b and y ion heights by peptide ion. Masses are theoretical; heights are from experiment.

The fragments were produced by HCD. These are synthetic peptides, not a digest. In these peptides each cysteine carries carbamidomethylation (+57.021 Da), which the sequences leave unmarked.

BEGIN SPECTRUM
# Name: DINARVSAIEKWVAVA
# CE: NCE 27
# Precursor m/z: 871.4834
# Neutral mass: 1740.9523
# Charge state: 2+
mz	norm. int.	ion
189.123	44	y2
229.118	125	b2
260.160	23	y3
343.161	42	b3
359.229	26	y4
535.285	28	b10(2+)
545.308	72	y5
570.299	71	b5
599.333	52	b11(2+)
669.368	130	b6
673.403	46	y6
692.373	620	b12(2+)
741.907	770	b13(2+)
756.400	129	b7
777.425	647	b14(2+)
802.446	57	y7
813.970	113	y15(2+)
826.960	999	b15(2+)
940.521	590	b9
1069.564	462	b10
1197.659	225	b11
END SPECTRUM

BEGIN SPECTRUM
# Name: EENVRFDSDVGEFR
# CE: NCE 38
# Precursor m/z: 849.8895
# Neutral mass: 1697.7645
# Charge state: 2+
mz	norm. int.	ion
175.119	532	y1
259.092	214	b2
322.187	971	y2
373.135	222	b3
451.230	26	y3
472.204	44	b4
508.251	124	y4
536.241	8	y9(2+)
546.733	16	b9(2+)
607.320	999	y5
614.291	34	y10(2+)
628.305	111	b5
663.826	44	y11(2+)
720.847	145	y12(2+)
722.347	62	y6
775.373	21	b6
785.368	96	y13(2+)
809.379	404	y7
890.400	316	b7
924.406	169	y8
977.432	36	b8
1071.474	327	y9
1092.459	688	b9
1191.528	35	b10
1248.549	125	b11
1377.592	158	b12
1524.660	10	b13
END SPECTRUM

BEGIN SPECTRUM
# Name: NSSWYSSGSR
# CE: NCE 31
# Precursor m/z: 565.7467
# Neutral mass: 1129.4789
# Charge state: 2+
mz	norm. int.	ion
175.119	130	y1
202.082	646	b2
289.114	86	b3
319.172	76	y3
406.204	161	y4
421.693	74	y7(2+)
493.237	679	y5
656.300	999	y6
842.379	680	y7
929.411	649	y8
1016.443	74	y9
END SPECTRUM

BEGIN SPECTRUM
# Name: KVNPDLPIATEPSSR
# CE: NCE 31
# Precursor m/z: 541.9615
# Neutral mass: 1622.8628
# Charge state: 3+
mz	norm. int.	ion
175.119	36	y1
223.622	117	y4(2+)
262.151	9	y2
277.650	14	b5(2+)
334.192	50	b6(2+)
342.214	51	b3
349.183	48	y3
382.719	220	b7(2+)
446.236	978	y4
474.779	21	b9(2+)
479.254	52	y9(2+)
525.303	9	b10(2+)
554.293	145	b5
575.278	153	y5
667.377	999	b6
676.326	428	y6
747.363	500	y7
764.430	14	b7
860.447	84	y8
877.514	232	b8
948.551	97	b9
957.500	50	y9
1049.599	11	b10
END SPECTRUM

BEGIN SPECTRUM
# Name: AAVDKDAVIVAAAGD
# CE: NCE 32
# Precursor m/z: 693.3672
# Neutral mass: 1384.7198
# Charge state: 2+
mz	norm. int.	ion
134.045	95	y1
143.081	170	b2
191.066	239	y2
242.150	117	b3
262.103	231	y3
333.140	109	y4
357.177	35	b4
385.706	38	b8(2+)
404.178	104	y5
442.248	495	b9(2+)
485.272	40	b5
491.782	999	b10(2+)
503.246	50	y6
527.301	512	b11(2+)
562.819	43	b12(2+)
598.338	10	b13(2+)
600.299	56	b6
616.330	14	y7
671.336	100	b7
770.404	461	b8
883.488	922	b9
982.557	212	b10
1053.594	101	b11
1124.631	44	b12
END SPECTRUM

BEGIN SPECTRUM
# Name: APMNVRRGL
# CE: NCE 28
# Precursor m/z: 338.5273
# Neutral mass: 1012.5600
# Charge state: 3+
mz	norm. int.	ion
132.102	11	y1
169.097	18	b2
300.701	8	y5(2+)
345.224	17	y3
357.722	94	y6(2+)
423.242	946	y7(2+)
471.769	999	y8(2+)
714.437	8	y6
END SPECTRUM

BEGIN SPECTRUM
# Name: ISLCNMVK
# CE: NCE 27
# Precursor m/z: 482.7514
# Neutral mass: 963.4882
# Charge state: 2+
mz	norm. int.	ion
147.113	207	y1
201.123	344	b2
246.181	19	y2
377.222	18	y3
382.693	86	y6(2+)
426.209	37	y7(2+)
474.238	68	b4
491.265	58	y4
651.295	290	y5
764.379	494	y6
851.411	999	y7
END SPECTRUM

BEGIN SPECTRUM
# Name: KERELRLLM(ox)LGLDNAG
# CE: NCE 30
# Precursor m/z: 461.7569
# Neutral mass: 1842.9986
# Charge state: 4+
mz	norm. int.	ion
147.076	104	y2
395.897	240	b9(3+)
433.592	188	b10(3+)
452.599	627	b11(3+)
490.294	43	b12(3+)
519.825	51	b8(2+)
528.636	287	b13(3+)
529.628	25	y14(3+)
566.650	47	b14(3+)
593.342	316	b9(2+)
649.884	205	b10(2+)
678.395	999	b11(2+)
734.937	290	b12(2+)
792.451	610	b13(2+)
849.472	43	b14(2+)
END SPECTRUM

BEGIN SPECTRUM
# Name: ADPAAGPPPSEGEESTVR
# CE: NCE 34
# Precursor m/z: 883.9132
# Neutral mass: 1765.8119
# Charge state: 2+
mz	norm. int.	ion
175.119	86	y1
187.071	14	b2
274.187	11	y2
284.124	213	b3
355.161	151	b4
375.235	10	y3
426.198	169	b5
462.267	104	y4
483.220	184	b6
545.754	192	y10(2+)
580.273	40	b7
591.310	66	y5
594.281	999	y11(2+)
642.807	714	y12(2+)
671.318	52	y13(2+)
777.374	212	y7
790.881	183	y16(2+)
906.416	80	y8
993.448	101	y9
1090.501	594	y10
1187.554	791	y11
1284.607	759	y12
1341.628	763	y13
1412.665	261	y14
1483.702	66	y15
END SPECTRUM

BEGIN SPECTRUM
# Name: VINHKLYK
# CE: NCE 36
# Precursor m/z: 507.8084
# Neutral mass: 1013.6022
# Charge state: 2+
mz	norm. int.	ion
147.113	999	y1
213.160	245	b2
310.176	446	y2
327.203	50	b3
344.711	56	y5(2+)
401.732	250	y6(2+)
423.260	190	y3
458.274	215	y7(2+)
551.355	259	y4
592.357	136	b5
688.414	279	y5
705.441	236	b6
802.457	560	y6
END SPECTRUM

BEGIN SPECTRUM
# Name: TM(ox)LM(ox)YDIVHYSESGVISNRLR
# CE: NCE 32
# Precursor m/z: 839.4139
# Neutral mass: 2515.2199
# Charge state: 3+
mz	norm. int.	ion
175.119	199	y1
249.090	450	b2
362.174	171	b3
609.333	126	y11(2+)
690.865	111	y12(2+)
759.395	395	y13(2+)
808.929	465	y14(2+)
865.471	634	y15(2+)
900.384	80	b7
922.984	637	y16(2+)
1004.516	999	y17(2+)
1078.034	262	y18(2+)
1134.576	389	y19(2+)
1136.511	77	b9
END SPECTRUM

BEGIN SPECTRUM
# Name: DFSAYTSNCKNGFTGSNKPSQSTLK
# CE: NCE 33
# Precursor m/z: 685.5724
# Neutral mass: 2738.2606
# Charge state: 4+
mz	norm. int.	ion
147.113	334	y1
260.197	100	y2
263.103	475	b2
350.135	169	b3
573.809	79	y11(2+)
624.333	212	y12(2+)
719.352	423	y20(3+)
726.378	147	y14(2+)
760.420	999	y7
773.706	480	y21(3+)
783.400	129	y15(2+)
797.385	238	y22(3+)
826.396	569	y23(3+)
927.462	155	y17(2+)
984.484	123	y18(2+)
1028.000	215	y19(2+)
1078.524	225	y20(2+)
1247.659	93	y12
END SPECTRUM

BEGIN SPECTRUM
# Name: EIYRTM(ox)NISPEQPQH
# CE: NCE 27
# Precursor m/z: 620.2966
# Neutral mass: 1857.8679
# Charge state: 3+
mz	norm. int.	ion
156.077	102	y1
243.134	88	b2
368.175	450	y6(2+)
381.188	415	y3
411.691	151	y7(2+)
462.716	74	b7(2+)
509.247	66	y4
519.258	100	b8(2+)
562.298	30	b4
562.774	123	b9(2+)
611.300	33	b10(2+)
638.289	68	y5
663.346	11	b5
727.346	13	y12(2+)
735.342	999	y6
808.878	254	y13(2+)
810.381	41	b6
822.374	623	y7
865.420	13	y14(2+)
924.424	180	b7
935.458	12	y8
1037.508	70	b8
1049.501	12	y9
1124.541	102	b9
END SPECTRUM

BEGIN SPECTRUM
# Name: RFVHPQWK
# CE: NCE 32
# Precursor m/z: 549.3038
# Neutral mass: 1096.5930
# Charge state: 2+
mz	norm. int.	ion
147.113	430	y1
333.192	370	y2
383.211	463	b6(2+)
403.245	59	b3
461.251	42	y3
476.251	117	b7(2+)
540.304	999	b4
558.303	379	y4
637.357	50	b5
765.415	331	b6
951.495	64	b7
END SPECTRUM